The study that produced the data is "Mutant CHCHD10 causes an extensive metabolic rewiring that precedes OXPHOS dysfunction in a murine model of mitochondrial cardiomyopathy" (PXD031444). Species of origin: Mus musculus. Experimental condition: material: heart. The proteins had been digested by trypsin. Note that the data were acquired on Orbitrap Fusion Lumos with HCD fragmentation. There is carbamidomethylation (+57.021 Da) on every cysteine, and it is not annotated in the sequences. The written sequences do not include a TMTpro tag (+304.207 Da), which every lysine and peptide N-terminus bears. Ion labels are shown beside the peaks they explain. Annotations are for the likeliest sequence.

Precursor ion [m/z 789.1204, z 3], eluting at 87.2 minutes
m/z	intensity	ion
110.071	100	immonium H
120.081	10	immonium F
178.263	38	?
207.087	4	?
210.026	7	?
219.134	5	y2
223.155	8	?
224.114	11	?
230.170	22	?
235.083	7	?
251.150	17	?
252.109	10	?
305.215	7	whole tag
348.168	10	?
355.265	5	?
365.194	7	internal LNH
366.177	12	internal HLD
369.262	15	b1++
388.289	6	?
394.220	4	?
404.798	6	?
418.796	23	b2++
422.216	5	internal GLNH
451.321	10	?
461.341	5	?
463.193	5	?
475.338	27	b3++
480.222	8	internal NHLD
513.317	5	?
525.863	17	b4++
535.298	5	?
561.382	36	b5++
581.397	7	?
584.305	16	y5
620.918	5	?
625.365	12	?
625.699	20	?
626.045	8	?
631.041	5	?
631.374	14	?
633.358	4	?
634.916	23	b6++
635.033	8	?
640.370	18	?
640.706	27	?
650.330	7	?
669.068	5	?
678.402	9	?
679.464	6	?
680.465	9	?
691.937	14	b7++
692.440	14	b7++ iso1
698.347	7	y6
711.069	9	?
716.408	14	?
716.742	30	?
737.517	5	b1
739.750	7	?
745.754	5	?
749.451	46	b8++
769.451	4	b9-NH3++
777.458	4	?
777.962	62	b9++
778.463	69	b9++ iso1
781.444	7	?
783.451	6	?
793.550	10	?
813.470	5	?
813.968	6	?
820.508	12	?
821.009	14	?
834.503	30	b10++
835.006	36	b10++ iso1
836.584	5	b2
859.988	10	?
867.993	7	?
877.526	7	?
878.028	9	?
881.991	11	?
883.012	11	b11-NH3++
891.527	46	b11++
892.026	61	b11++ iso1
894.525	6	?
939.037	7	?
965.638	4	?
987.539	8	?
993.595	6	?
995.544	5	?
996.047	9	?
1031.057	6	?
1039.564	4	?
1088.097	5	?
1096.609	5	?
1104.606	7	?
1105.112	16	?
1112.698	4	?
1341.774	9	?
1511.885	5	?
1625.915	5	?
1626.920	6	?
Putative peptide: KVITAFNDGLNHLDSL
ID confidence: confident, 99%
Modified residues: only the fixed ones
Chemical formula: C94[13C]14H175N23[15N]4O31
Bonds covered: 12 of 15
Termini: one end was not made by the enzyme